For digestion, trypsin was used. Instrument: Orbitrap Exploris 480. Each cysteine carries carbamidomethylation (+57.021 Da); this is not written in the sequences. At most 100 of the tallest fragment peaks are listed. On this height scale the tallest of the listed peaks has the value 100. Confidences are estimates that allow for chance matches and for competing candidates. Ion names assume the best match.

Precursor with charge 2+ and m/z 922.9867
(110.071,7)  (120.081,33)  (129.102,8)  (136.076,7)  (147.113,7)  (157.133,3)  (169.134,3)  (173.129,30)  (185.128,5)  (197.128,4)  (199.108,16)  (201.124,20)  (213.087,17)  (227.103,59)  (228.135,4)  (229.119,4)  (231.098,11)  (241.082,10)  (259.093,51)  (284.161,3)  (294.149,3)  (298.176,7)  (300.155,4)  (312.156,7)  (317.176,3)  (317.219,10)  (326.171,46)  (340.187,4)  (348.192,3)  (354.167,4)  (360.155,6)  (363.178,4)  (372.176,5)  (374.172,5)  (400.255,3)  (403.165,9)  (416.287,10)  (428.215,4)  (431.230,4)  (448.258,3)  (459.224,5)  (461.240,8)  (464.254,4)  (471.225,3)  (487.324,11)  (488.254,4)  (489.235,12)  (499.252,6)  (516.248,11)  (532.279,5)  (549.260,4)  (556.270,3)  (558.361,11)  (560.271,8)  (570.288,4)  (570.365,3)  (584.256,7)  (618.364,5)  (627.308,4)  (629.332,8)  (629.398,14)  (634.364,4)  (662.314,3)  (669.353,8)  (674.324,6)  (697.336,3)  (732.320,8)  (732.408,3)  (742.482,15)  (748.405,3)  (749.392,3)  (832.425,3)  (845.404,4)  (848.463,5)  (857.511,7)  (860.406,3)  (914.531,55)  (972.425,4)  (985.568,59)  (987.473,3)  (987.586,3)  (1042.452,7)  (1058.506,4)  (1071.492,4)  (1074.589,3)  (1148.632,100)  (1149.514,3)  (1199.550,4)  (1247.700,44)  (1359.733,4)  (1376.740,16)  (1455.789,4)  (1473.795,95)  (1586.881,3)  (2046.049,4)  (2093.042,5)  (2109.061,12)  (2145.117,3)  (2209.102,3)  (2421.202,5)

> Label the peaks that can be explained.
{"y1-18": 129.102, "imm Y": 136.076, "y1": 147.113, "internal IA-28": 157.133, "internal IA": 185.128, "internal PE-28": 199.108, "internal EV-28": 201.124, "internal PE": 227.103, "internal AVG": 228.135, "internal EV": 229.119, "a2": 231.098, "b2-18": 241.082, "b2": 259.093, "internal DIA": 300.155, "y3": 317.219, "internal PEV": 326.171, "internal EIP": 340.187, "b3-18": 354.167, "b3": 372.176, "y4": 416.287, "y5": 487.324, "internal PEVY": 489.235, "y6": 558.361, "internal PEVYA": 560.271, "y7": 629.398, "b6": 697.336, "y8": 742.482, "y9": 857.511, "b7": 860.406, "y10": 914.531, "y11": 985.568, "y12": 1148.632, "y13": 1247.700, "y14": 1376.740, "y15-18": 1455.789, "y15": 1473.795, "y16": 1586.881}

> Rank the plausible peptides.
EEIPEVYAGDIAAAVGLK
Reliability: 0.99
Runners-up: none found

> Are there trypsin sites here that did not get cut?
None.

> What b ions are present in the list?
b2, b3, b6 and b7.